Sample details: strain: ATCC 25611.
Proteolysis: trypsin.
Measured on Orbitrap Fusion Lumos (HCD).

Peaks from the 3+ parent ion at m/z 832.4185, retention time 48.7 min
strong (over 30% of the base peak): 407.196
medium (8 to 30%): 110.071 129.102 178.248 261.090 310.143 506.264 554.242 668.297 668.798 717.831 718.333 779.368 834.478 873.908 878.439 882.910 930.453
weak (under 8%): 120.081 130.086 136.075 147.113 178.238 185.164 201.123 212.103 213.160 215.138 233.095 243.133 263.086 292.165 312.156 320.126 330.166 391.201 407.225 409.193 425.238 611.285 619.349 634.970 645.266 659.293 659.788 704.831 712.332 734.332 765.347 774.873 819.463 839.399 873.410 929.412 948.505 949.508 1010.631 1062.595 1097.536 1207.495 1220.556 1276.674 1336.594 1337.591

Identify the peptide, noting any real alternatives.
KYSTMTHEELDVLESILVPM[Dioxidation]K
Posterior probability: 90%

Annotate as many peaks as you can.
- 407.196: y3
- 668.798: b11++ isotope
- 129.102: y1-H2O
- 668.297: b11++
- 506.264: y4
- 261.090: internal PM[Dioxidation]
- 717.831: b12++
- 310.143: y2
- 110.071: immonium H
- 554.242: b9++
- 659.788: b11-NH3++
- 819.463: y7
- 147.113: y1
- 712.332: b6
- 136.075: immonium Y
- 611.285: b5
- 330.166: internal LES
- 292.165: b2
- 619.349: y5
- 213.160: internal VL
- 659.293: b11-H2O++
- 233.095: internal TM
- 873.410: b15-H2O++
- 243.133: internal EL
- 312.156: internal LES-H2O
- 185.164: internal VL-CO
- 201.123: internal SI
- 215.138: internal EL-CO
- 949.508: y8 isotope
- 948.505: y8
- 320.126: internal STM
- 1220.556: b10
- 130.086: y1-NH3